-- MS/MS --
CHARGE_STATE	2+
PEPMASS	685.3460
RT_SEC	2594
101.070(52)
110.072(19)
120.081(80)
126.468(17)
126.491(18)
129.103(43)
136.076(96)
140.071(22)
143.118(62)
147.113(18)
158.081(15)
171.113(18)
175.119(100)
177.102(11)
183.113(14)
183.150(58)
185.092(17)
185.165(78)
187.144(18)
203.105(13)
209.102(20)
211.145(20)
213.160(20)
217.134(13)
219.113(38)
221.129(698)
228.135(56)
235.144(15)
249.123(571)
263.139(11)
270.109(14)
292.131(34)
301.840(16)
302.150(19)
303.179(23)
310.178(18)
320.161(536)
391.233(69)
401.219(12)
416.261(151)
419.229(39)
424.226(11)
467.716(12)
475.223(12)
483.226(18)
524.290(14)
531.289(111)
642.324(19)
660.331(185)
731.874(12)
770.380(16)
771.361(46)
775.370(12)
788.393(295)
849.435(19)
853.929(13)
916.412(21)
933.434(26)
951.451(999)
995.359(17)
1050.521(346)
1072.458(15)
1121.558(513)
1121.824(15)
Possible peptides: {"TFAVYQEDLQR": "90%"}
Modified residues: none
Calculated monoisotopic mass: 1368.6674 Da
Mass error: +7.3 ppm
Bond coverage: 9 of 10
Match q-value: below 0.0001
From protein: Methyltransferase (SMACR_03857, A0A8S9A429)
Residues: 266-276
Stretches of unproven order: T1-F2
Fragment matches:
mz,ion
101.070,imm Q
120.081,imm F
136.076,imm Y
143.118,AV-CO internal
171.113,AV internal
175.119,y1
219.113,FA internal
221.129,a2
235.144,VY-CO internal
249.123,b2
263.139,VY internal
292.131,YQ internal
302.150,b3-H2O
303.179,y2
320.161,b3
391.233,a4
401.219,b4-H2O
416.261,y3
419.229,b4
467.716,y7-NH3^2
531.289,y4
642.324,y5-H2O
660.331,y5
770.380,y6-H2O
771.361,y6-NH3
788.393,y6
933.434,y7-H2O
951.451,y7
1050.521,y8
1121.558,y9

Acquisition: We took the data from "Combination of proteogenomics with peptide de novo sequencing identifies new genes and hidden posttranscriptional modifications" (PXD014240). In terms of species, the sample is from Sordaria macrospora. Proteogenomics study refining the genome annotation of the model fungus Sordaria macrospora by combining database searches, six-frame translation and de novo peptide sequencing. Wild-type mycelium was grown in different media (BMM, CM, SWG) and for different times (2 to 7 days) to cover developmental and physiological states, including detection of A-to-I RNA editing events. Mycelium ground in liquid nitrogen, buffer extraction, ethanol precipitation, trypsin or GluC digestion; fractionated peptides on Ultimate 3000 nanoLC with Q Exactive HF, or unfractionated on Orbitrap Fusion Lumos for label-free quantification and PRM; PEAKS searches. Sample conditions: strain: R19027 (wild type); genotype: wild type; genome: PRJNA391581; material: mycelium; time: 7 days; medium: BMM liquid medium; method: trypsin digestion, pH 8. Protease for the digest: trypsin.